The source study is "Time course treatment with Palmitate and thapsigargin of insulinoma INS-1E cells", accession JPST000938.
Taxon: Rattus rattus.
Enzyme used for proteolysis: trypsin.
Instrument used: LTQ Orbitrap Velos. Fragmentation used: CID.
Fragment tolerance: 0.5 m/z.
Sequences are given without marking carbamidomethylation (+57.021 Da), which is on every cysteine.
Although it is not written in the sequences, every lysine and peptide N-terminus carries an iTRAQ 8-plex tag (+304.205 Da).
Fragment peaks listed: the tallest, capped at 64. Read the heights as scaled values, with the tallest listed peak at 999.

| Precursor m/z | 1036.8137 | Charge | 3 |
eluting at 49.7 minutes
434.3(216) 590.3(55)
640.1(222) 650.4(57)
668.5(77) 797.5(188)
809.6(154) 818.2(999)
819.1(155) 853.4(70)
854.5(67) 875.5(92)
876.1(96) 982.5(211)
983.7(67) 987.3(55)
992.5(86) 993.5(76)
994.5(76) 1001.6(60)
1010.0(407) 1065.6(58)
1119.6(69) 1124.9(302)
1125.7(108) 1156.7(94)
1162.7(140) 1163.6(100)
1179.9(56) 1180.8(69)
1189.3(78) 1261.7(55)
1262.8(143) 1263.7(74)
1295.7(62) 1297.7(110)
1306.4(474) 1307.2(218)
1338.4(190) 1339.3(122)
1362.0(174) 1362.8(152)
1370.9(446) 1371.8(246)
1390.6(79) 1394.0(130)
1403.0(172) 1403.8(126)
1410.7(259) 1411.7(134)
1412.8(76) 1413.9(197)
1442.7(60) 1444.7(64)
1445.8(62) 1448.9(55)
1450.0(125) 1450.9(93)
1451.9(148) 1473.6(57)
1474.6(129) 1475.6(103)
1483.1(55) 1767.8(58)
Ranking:
#1 ESFEGQM(+15.99)TEDNIEVGICNEAGFRR | 0.90
Modifications: oxidation on M7 | Elemental formula: C122[13C]7H202N37[15N]O47S2 | Calculated mass: 3107.4231 Da | Error: -1.2 ppm | Intensity explained: 33% | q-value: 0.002 | Protein match: Proteasome subunit alpha type-2 (Psma2, P17220) | Protein positions: 197-220 | Neutral mass: 3107.419 Da | Order taken from the database: S2-F3, G5-Q6, M7-E9, N11-E13, G15-R24
Explained peaks:
434.3(216)(b1) 590.3(55)(y10++)
640.1(222)(y11++) 650.4(57)(b3-H2O)
668.5(77)(b3) 797.5(188)(b4)
809.6(154)(?) 818.2(999)(y14++)
819.1(155)(?) 853.4(70)(?)
854.5(67)(?) 875.5(92)(y15++)
876.1(96)(?) 982.5(211)(b6)
983.7(67)(b6 13C) 987.3(55)(?)
992.5(86)(y8-NH3) 993.5(76)(?)
994.5(76)(?) 1001.6(60)(?)
1010.0(407)(?) 1065.6(58)(?)
1119.6(69)(?) 1124.9(302)(?)
1125.7(108)(?) 1156.7(94)(y20++)
1162.7(140)(y10-NH3) 1163.6(100)(y10-NH3 13C)
1179.9(56)(?) 1180.8(69)(?)
1189.3(78)(?) 1261.7(55)(y11-NH3)
1262.8(143)(?) 1263.7(74)(?)
1295.7(62)(?) 1297.7(110)(?)
1306.4(474)(?) 1307.2(218)(?)
1338.4(190)(y23++) 1339.3(122)(?)
1362.0(174)(?) 1362.8(152)(?)
1370.9(446)(?) 1371.8(246)(?)
1390.6(79)(?) 1394.0(130)(?)
1403.0(172)(?) 1403.8(126)(?)
1410.7(259)(?) 1411.7(134)(?)
1412.8(76)(?) 1413.9(197)(?)
1442.7(60)(?) 1444.7(64)(?)
1445.8(62)(?) 1448.9(55)(?)
1450.0(125)(?) 1450.9(93)(?)
1451.9(148)(?) 1473.6(57)(?)
1474.6(129)(b10) 1475.6(103)(b10 13C)
1483.1(55)(?) 1767.8(58)(?)